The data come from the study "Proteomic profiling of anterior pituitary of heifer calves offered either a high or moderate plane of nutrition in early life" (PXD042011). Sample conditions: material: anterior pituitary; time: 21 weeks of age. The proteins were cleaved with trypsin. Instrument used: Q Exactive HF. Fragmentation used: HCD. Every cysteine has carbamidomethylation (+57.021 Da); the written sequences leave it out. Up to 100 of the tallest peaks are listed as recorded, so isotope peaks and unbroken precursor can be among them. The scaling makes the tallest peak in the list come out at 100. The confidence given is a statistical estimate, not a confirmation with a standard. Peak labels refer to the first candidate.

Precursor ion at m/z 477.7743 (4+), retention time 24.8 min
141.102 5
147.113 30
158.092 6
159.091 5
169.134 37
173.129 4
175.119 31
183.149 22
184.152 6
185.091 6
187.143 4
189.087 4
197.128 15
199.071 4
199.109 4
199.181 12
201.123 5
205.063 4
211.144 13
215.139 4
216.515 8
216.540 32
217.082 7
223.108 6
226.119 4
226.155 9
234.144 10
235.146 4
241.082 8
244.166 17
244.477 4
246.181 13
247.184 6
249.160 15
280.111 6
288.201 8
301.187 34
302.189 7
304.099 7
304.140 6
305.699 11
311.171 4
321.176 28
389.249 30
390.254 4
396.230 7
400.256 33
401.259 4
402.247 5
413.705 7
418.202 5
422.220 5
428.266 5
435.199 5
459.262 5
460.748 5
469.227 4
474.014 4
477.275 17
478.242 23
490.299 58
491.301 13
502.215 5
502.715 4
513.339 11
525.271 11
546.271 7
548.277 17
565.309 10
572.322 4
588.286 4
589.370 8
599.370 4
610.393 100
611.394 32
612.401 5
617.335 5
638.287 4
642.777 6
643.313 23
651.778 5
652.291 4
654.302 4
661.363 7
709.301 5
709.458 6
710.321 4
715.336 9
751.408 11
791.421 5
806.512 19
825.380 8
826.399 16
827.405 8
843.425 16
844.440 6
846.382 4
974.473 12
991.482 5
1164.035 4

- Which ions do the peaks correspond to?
  147.113 [y1], 244.166 [y2], 301.187 [y3], 400.256 [y4], 513.339 [y5], 610.393 [y6], 305.699 [y6 2+], 709.458 [y7], 806.512 [y8], 843.425 [b7], 422.220 [b7 2+], 974.473 [b8], 226.155 [y2-H2O], 826.399 [b7-NH3], 413.705 [b7-NH3 2+], 302.189 [y3 iso1], 401.259 [y4 iso1], 611.394 [y6 iso1], 612.401 [y6 iso2], 827.405 [b7-NH3 iso1]

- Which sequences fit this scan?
  KLRNESDMKPVPIVGPK 99%

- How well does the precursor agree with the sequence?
  Error in ppm: +1.0 (calculated m/z 477.7738).

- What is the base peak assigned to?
  That peak, m/z 610.393, is y6: the last 6 residues (PIVGPK), charge 1+.